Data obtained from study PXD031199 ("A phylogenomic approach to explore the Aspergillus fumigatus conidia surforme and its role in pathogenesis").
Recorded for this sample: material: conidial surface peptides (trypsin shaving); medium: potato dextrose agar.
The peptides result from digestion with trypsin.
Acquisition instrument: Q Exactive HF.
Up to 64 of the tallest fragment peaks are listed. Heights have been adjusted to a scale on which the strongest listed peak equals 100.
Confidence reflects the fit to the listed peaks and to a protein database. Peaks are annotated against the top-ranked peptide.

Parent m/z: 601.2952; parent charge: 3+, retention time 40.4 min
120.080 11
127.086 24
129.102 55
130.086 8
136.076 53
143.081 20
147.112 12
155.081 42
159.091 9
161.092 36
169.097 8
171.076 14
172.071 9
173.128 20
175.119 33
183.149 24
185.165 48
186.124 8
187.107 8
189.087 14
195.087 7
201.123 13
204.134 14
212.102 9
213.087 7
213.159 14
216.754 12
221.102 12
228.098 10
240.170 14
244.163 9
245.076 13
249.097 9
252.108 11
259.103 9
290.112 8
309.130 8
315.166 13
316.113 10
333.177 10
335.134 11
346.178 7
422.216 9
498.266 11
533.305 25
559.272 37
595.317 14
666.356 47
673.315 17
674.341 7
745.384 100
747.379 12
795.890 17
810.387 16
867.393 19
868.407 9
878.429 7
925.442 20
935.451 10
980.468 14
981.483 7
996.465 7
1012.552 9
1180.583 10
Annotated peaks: y1 at 147.112 | y2 at 204.134 | y3 at 333.177 | y5 at 559.272 | y6 at 673.315 | y8 at 867.393 | y11 at 1180.583 | b2 at 189.087 | y1-H2O at 129.102 | y1-NH3 at 130.086 | y2-H2O at 186.124 | y2-NH3 at 187.107 | y3-H2O at 315.166 | b2-H2O at 171.076 | b3-H2O at 228.098 | a2 at 161.092 | int SGN at 259.103 | int GHN at 309.130 | int EEG at 316.113 | int GNY at 335.134 | int IGHN at 422.216 | imm(Y) at 136.076
Ranked matches:
1. TSGNYVTVIGHNPEEGK, 99%
PTMs: none | Chemical formula: C77H120N22O28 | Theoretical neutral mass: 1800.8642 Da | Precursor mass error: -0.3 ppm | Explained intensity: 35% | Bonds covered: 8 of 16 | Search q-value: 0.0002 | Observed mass: 1800.864 Da
Probable second peptide in the scan: IVDEALARGPDAPPPER [z=3] - y1 at 175.119 | b2 at 213.159 | y4 at 498.266 | y5 at 595.317 | y6 at 666.356 | y9 at 935.451